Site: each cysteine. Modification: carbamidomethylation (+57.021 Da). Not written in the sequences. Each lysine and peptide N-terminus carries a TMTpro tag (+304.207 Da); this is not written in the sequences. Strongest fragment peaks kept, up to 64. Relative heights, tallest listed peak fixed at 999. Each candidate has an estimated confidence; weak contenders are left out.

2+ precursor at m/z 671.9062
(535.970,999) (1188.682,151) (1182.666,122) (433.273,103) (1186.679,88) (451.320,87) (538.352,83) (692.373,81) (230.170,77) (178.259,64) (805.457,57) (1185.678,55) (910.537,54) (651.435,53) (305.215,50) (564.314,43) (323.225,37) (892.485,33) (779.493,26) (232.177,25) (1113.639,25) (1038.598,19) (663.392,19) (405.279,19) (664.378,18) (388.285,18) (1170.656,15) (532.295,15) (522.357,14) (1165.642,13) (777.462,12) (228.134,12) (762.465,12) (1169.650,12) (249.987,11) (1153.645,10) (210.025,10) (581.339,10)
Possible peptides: {"QMLGASK": "95%"}
Matched intensity: 23% | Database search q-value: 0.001 | Organism: Mus musculus | Order not fixed by the main ion series: L3-A5
Ion assignments: 305.215 intact tag | 405.279 a1 | 433.273 b1 | 451.320 y1 | 538.352 y2 | 564.314 b2 | 663.392 prec-17^2+ | 762.465 y5-17 | 777.462 a5 | 779.493 y5 | 805.457 b5 | 892.485 b6 | 910.537 y6

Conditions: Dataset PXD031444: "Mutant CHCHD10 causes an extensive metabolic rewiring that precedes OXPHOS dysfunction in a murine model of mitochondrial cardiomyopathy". Organism of origin: Mus musculus. The sample: material: heart. Enzyme used for proteolysis: trypsin. Spectra from Orbitrap Fusion Lumos, fragmentation method HCD.